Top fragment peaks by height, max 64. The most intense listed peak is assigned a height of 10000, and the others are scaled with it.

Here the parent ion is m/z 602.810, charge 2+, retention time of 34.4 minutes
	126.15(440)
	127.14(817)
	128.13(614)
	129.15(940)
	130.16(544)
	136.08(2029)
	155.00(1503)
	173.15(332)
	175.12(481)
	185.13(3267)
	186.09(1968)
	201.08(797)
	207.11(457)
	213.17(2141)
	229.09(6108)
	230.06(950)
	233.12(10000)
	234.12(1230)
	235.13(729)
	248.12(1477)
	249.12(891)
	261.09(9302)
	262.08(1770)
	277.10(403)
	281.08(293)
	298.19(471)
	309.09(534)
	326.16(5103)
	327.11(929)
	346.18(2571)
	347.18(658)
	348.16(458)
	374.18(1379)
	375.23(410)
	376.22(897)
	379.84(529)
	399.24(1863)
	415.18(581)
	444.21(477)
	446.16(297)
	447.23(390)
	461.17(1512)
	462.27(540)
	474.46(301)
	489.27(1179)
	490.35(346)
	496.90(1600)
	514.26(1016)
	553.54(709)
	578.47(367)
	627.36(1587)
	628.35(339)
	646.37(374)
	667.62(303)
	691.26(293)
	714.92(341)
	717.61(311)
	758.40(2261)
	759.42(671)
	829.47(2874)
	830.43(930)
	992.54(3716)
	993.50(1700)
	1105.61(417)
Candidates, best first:
1. VLYAMLDHSR: near certain
PTMs: none
Calculated monoisotopic mass: 1203.6070 Da
Bonds covered: 8 of 9
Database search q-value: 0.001
Protein: Myelin protein P0 (Mpz, P27573)
Position in protein: 218-227
Taxon: Mus musculus
Residues the ladder does not order: H8-S9
Interpreted peaks:
  136.08 Imm-Y
  175.12 y1+
  185.13 a2+
  213.17 b2+
  376.22 b3+
  379.84 y6++
  399.24 y3+
  415.18 y7++
  447.23 b4+
  496.90 y8++
  514.26 y4+
  553.54 y9++
  578.47 b5+
  627.36 y5+
  628.35 y5+ isotope
  758.40 y6+
  759.42 y6+ isotope
  829.47 y7+
  830.43 y7+ isotope
  992.54 y8+
  993.50 y8+ isotope
  1105.61 y9+

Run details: The sample is from Mus musculus. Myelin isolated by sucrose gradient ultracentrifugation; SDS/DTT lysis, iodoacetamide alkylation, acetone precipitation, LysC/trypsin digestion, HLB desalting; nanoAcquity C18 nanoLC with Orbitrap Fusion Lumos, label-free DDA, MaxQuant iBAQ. Experimental condition: strain: C57BL/6J; material: sciatic nerve myelin fraction (pooled nerves); extract: myelin isolated by sucrose gradient ultracentrifugation. Proteolysis was carried out with trypsin. The peptide ions were fragmented by HCD; the mass spectrometer was Orbitrap Fusion Lumos. Low-resolution MS/MS; allow 0.5 m/z on fragment masses.